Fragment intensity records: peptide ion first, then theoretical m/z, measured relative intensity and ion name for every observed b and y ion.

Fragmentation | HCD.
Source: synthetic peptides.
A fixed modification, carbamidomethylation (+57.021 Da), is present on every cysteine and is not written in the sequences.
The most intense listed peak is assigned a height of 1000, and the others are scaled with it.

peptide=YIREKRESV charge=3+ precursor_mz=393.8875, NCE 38
118.086 = 160 <y1>
205.118 = 90 <y2>
277.155 = 50 <b2>
423.751 = 120 <b6++>
433.256 = 100 <b3>
452.254 = 300 <y7++>
488.272 = 90 <b7++>
490.262 = 110 <y4>
508.796 = 1000 <y8++>
531.788 = 60 <b8++>
562.298 = 70 <b4>
618.357 = 120 <y5>
690.393 = 80 <b5>
747.400 = 190 <y6>

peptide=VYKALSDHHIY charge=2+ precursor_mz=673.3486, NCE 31
182.081 = 100 <y1>
263.139 = 300 <b2>
295.165 = 270 <y2>
391.234 = 120 <b3>
432.224 = 590 <y3>
457.740 = 30 <b8++>
462.271 = 620 <b4>
526.270 = 720 <b9++>
542.283 = 740 <y9++>
569.283 = 570 <y4>
575.355 = 180 <b5>
582.812 = 390 <b10++>
623.814 = 410 <y10++>
684.310 = 120 <y5>
771.342 = 400 <y6>
777.414 = 120 <b7>
884.426 = 540 <y7>
914.473 = 400 <b8>
955.463 = 1000 <y8>
1051.532 = 170 <b9>
1083.558 = 480 <y9>
1246.621 = 50 <y10>

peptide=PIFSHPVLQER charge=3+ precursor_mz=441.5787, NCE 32
175.119 = 90 <y1>
211.144 = 90 <b2>
291.655 = 20 <b5++>
304.162 = 20 <y2>
358.213 = 30 <b3>
371.216 = 170 <y6++>
432.220 = 80 <y3>
439.746 = 140 <y7++>
445.245 = 30 <b4>
483.262 = 30 <y8++>
545.304 = 410 <y4>
556.796 = 100 <y9++>
582.303 = 50 <b5>
613.338 = 80 <y10++>
644.373 = 210 <y5>
741.425 = 1000 <y6>
878.484 = 30 <y7>
965.516 = 60 <y8>

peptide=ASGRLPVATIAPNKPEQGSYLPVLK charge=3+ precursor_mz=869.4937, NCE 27
147.113 = 102 <y1>
243.145 = 20 <b5++>
260.197 = 204 <y2>
341.206 = 41 <b7++>
372.199 = 41 <b4>
427.248 = 82 <b9++>
456.318 = 469 <y4>
483.790 = 61 <b10++>
485.283 = 41 <b5>
519.309 = 82 <b11++>
569.402 = 41 <y5>
615.840 = 143 <y11++>
679.888 = 102 <y12++>
681.404 = 41 <b7>
688.904 = 41 <b14++>
732.465 = 20 <y6>
737.430 = 41 <b15++>
752.441 = 102 <b8>
785.435 = 367 <y14++>
801.952 = 61 <b16++>
819.497 = 41 <y7>
820.954 = 102 <y15++>
853.489 = 184 <b9>
865.981 = 20 <b17++>
876.519 = 82 <y8>
938.008 = 41 <b19++>
966.573 = 286 <b10>
1004.578 = 61 <y9>
1019.539 = 122 <b20++>
1037.610 = 1000 <b11>
1061.599 = 20 <y20++>
1076.081 = 286 <b21++>
1133.620 = 20 <y10>
1174.142 = 143 <b23++>
1230.673 = 694 <y11>
1248.706 = 82 <b13>
1376.801 = 82 <b14>
1472.811 = 41 <y13>
1569.864 = 163 <y14>